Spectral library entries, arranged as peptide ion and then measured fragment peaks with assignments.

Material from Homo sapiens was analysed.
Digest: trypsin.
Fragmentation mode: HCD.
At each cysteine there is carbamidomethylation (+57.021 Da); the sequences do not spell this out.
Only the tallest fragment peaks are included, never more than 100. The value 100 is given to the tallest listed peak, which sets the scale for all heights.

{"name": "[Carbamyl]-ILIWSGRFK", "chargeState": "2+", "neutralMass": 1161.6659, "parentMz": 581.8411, "mz": [84.045, 84.081, 86.097, 89.060, 101.072, 102.056, 110.071, 120.081, 129.066, 129.102, 129.112, 130.065, 130.087, 133.086, 136.076, 141.102, 147.113, 157.097, 159.091, 159.113, 171.149, 172.072, 199.181, 201.124, 207.113, 225.162, 226.119, 227.175, 242.187, 244.166, 270.181, 272.177, 300.171, 355.270, 382.200, 383.265, 390.711, 447.253, 450.280, 466.242, 487.243, 503.800, 504.294, 507.303, 560.337, 569.343, 573.330, 576.329, 577.313, 594.337, 594.433, 606.317, 620.318, 631.338, 652.318, 681.897, 691.372, 718.367, 726.343, 740.176, 762.404, 763.394, 765.404, 780.415, 817.474, 854.433, 876.472, 893.498, 935.468, 1006.587], "height": [5, 6, 57, 1, 2, 3, 6, 12, 1, 37, 1, 1, 3, 3, 7, 2, 6, 59, 8, 1, 4, 4, 18, 1, 2, 1, 2, 10, 4, 3, 76, 2, 3, 2, 2, 12, 8, 11, 1, 4, 3, 7, 4, 12, 3, 2, 1, 1, 1, 37, 1, 3, 4, 1, 9, 1, 2, 1, 1, 1, 4, 7, 4, 100, 2, 2, 1, 32, 4, 9], "annotation": ["", "immonium K-NH3", "immonium L/I", "", "", "", "", "immonium F", "", "a1", "immonium R", "", "y1-NH3", "", "", "", "y1", "b1", "immonium W", "", "", "", "int(LI-CO)", "", "", "", "", "int(LI)", "a2", "", "b2", "int(IW-CO)", "int(IW)", "a3", "y6-NH3++", "b3", "y6++", "y7++", "y3", "", "int(WSGR)", "y8++", "", "y4", "", "b4", "p-NH3++", "y5-H2O", "y5-NH3", "y5", "", "", "", "", "", "", "", "", "", "", "y6-H2O", "y6-NH3", "", "y6", "", "", "y7-NH3", "y7", "", "y8"]}
Confidence in the match: 99%

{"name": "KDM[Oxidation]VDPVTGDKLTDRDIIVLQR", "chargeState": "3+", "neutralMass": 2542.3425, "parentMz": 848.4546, "mz": [129.102, 169.133, 175.119, 182.044, 209.092, 226.118, 244.128, 263.069, 327.166, 362.136, 372.222, 373.155, 391.165, 398.239, 399.235, 416.260, 426.233, 462.238, 477.168, 490.234, 506.817, 523.251, 524.235, 541.260, 587.247, 588.236, 605.259, 628.415, 647.035, 685.713, 735.441, 741.502, 742.494, 784.431, 784.755, 805.756, 806.414, 812.431, 821.110, 821.454, 827.121, 833.794, 836.766, 842.456, 842.782, 856.523, 863.979, 871.990, 902.427, 921.527, 927.473, 961.045, 961.550, 970.051, 1010.493, 1012.623, 1019.059, 1019.561, 1027.568, 1074.466, 1077.099, 1118.633, 1119.118, 1150.612, 1176.141, 1198.591, 1200.614, 1208.130, 1532.746], "height": [10, 1, 7, 1, 1, 5, 5, 4, 5, 3, 1, 1, 3, 2, 1, 1, 1, 4, 1, 5, 13, 1, 1, 14, 1, 2, 24, 1, 3, 1, 28, 6, 1, 3, 2, 4, 5, 1, 3, 10, 35, 1, 1, 4, 13, 2, 1, 8, 1, 3, 2, 3, 7, 100, 1, 3, 1, 3, 14, 3, 7, 5, 7, 3, 6, 1, 1, 7, 1], "annotation": ["", "", "y1", "", "", "b2-H2O", "b2", "int(DM[Oxidation])", "b3-CH4SO", "int(DM[Oxidation]V)", "", "b3-H2O", "b3", "", "y3-NH3", "y3", "b4-CH4SO", "a4", "int(DM[Oxidation]VD)", "b4", "y8++", "", "", "b5-CH4SO", "b5-H2O", "b5-NH3", "b5", "y5", "", "", "y12++", "y6", "", "", "", "y21+++", "", "", "", "", "p-CH4SO+++", "", "", "p-H2O+++", "p-NH3+++", "y7", "", "y15++", "b8", "y16++", "", "y17-H2O++", "y17-NH3++", "y17++", "", "y8", "y18-NH3++", "y18-NH3++ iso1", "y18++", "b10", "y19++", "", "", "y20++", "", "", "", "y21++", ""]}
Confidence in the match: 99%

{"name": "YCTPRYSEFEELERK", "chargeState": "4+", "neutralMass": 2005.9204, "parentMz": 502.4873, "mz": [147.045, 147.113, 171.077, 175.119, 181.097, 189.070, 201.633, 203.122, 207.113, 215.139, 233.091, 234.091, 249.098, 262.086, 267.109, 273.175, 277.118, 296.107, 303.214, 304.162, 319.204, 324.101, 328.690, 334.140, 346.727, 347.881, 358.208, 377.212, 393.211, 404.238, 417.245, 432.257, 443.919, 448.279, 466.277, 475.752, 482.262, 497.780, 498.024, 519.264, 520.285, 528.267, 540.351, 542.295, 542.962, 545.342, 546.284, 546.361, 547.280, 556.279, 556.803, 561.358, 561.947, 562.619, 565.315, 579.286, 579.363, 605.310, 615.293, 633.297, 637.406, 655.380, 656.379, 657.368, 659.356, 674.385, 675.397, 676.388, 692.327, 714.380, 716.339, 719.366, 722.889, 723.386, 727.851, 734.349, 738.452, 763.422, 775.399, 780.366, 782.893, 784.423, 785.422, 786.413, 791.896, 803.427, 813.942, 855.398, 864.949, 881.411, 894.373, 895.387, 909.413, 950.497, 951.488, 1010.468, 1041.450, 1057.446, 1139.502, 1170.492], "height": [14, 29, 18, 16, 55, 13, 15, 6, 13, 17, 6, 26, 15, 11, 11, 17, 11, 6, 23, 11, 11, 25, 24, 9, 15, 38, 6, 11, 13, 9, 15, 45, 6, 11, 11, 14, 32, 14, 7, 6, 6, 22, 15, 7, 13, 75, 13, 18, 13, 11, 13, 17, 29, 13, 16, 13, 27, 19, 29, 21, 29, 18, 24, 12, 6, 100, 34, 17, 18, 13, 6, 14, 16, 18, 15, 56, 12, 14, 15, 14, 19, 6, 20, 6, 62, 64, 12, 6, 8, 27, 36, 14, 20, 16, 11, 20, 18, 24, 11, 6], "annotation": ["", "y1", "", "", "", "", "", "", "", "", "", "", "", "", "", "y4++", "", "a2", "y2", "", "", "b2", "y5-H2O++", "", "", "", "", "", "y6-H2O++", "", "", "y3", "", "", "", "y7++", "", "", "", "", "", "y12+++", "", "", "", "y4", "", "", "", "", "", "", "y13+++", "", "", "", "", "", "y14+++", "int(PRYSE)", "", "", "y5-H2O", "", "", "y5", "", "", "", "", "", "", "", "", "", "", "", "", "", "int(PRYSEF)", "y12-H2O++", "", "y6-H2O", "", "y12++", "y6", "", "", "", "", "", "", "", "y7", "", "", "", "b8", "", ""]}
Confidence in the match: 99%

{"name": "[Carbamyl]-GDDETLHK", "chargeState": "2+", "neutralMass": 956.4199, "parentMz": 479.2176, "mz": [110.071, 112.050, 127.050, 129.102, 130.086, 145.061, 147.113, 156.077, 173.056, 175.119, 185.056, 203.066, 213.087, 216.062, 217.082, 223.155, 231.061, 234.124, 245.077, 248.150, 251.150, 260.088, 266.161, 269.161, 270.072, 284.172, 288.083, 303.093, 305.171, 314.061, 314.177, 328.114, 331.088, 334.188, 344.674, 346.124, 352.198, 353.109, 353.680, 360.104, 362.684, 370.208, 371.120, 371.690, 379.244, 397.256, 399.115, 417.125, 418.201, 420.198, 429.203, 435.235, 443.141, 448.708, 453.246, 457.714, 460.131, 461.153, 463.230, 470.704, 481.241, 498.303, 499.253, 500.162, 526.141, 543.168, 556.225, 561.177, 568.273, 591.326, 596.267, 609.335, 614.279, 627.346, 683.300, 711.295, 724.362, 742.373, 839.390, 857.400], "height": [44, 5, 37, 16, 26, 16, 34, 16, 39, 4, 8, 8, 4, 20, 12, 5, 13, 4, 20, 5, 19, 4, 43, 4, 6, 100, 26, 5, 20, 3, 4, 9, 14, 3, 3, 10, 19, 3, 4, 6, 4, 4, 5, 25, 4, 27, 3, 3, 3, 6, 18, 5, 8, 6, 5, 13, 4, 4, 6, 5, 11, 57, 3, 4, 4, 6, 3, 3, 8, 5, 11, 27, 6, 38, 4, 5, 12, 49, 4, 18], "annotation": ["immonium H", "", "", "y1-H2O", "y1-NH3", "", "y1", "", "", "", "", "int(DD-CO)", "", "b2", "int(DE-CO)", "int(LH-CO)", "int(DD)", "", "int(DE)", "", "int(LH)", "", "y2-H2O", "", "", "y2", "", "a3", "y5-H2O++", "", "y5++", "int(DET-H2O)", "b3", "int(TLH-H2O)", "", "int(DET)", "int(TLH)", "", "", "int(DDE)", "y6-H2O++", "", "", "y6++", "y3-H2O", "y3", "", "", "", "y7-H2O++", "y7++", "", "", "", "", "", "b4", "int(DDET)", "", "p-NH3++", "int(ETLH)", "y4", "", "", "", "b5-H2O", "", "b5", "", "", "", "y5-H2O", "", "y5", "", "", "y6-H2O", "y6", "y7-H2O", "y7"]}
Confidence in the match: 99%

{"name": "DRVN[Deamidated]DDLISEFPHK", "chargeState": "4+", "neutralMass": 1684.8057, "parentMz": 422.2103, "mz": [102.055, 104.071, 110.072, 112.076, 119.049, 120.081, 129.102, 130.065, 130.086, 131.082, 136.076, 138.067, 143.118, 147.113, 159.077, 159.092, 166.060, 173.128, 183.113, 189.087, 191.098, 197.128, 199.180, 201.123, 203.066, 217.083, 229.119, 231.061, 235.119, 244.049, 245.047, 255.109, 260.197, 262.051, 266.162, 268.004, 272.135, 284.172, 288.065, 294.181, 300.073, 332.033, 362.998, 363.212, 364.103, 364.155, 371.203, 372.687, 380.058, 381.224, 405.213, 429.230, 463.744, 486.229, 499.270, 510.286, 528.292, 580.801, 601.256, 657.331, 698.276, 704.352, 716.287, 726.355, 744.363, 759.297, 945.523, 952.817], "height": [26, 7, 10, 5, 18, 100, 54, 7, 32, 26, 75, 5, 31, 40, 10, 8, 6, 11, 6, 11, 8, 8, 8, 37, 5, 21, 9, 7, 46, 28, 7, 21, 6, 5, 9, 8, 27, 20, 7, 20, 9, 7, 8, 8, 6, 7, 18, 30, 19, 30, 10, 10, 6, 23, 11, 6, 21, 7, 24, 8, 10, 7, 64, 8, 47, 6, 6, 5], "annotation": ["immonium E", "", "immonium H", "", "", "immonium F", "y1-H2O", "", "y1-NH3", "", "", "", "", "y1", "", "", "", "int(IS-CO)", "int(IS-H2O)", "int(SE-CO)", "", "", "", "int(IS)", "int(N[Deamidated]D-CO)", "int(SE)", "int(DL)", "int(N[Deamidated]D)", "int(PH)", "", "", "b2-NH3", "", "", "y2-H2O", "", "b2", "y2", "", "", "", "", "", "y3-H2O", "", "", "b3", "y6++", "", "y3", "", "y7++", "", "b4", "", "", "y4", "", "b5", "y5", "b6-H2O", "", "b6", "y6-H2O", "y6", "", "", ""]}
Confidence in the match: 99%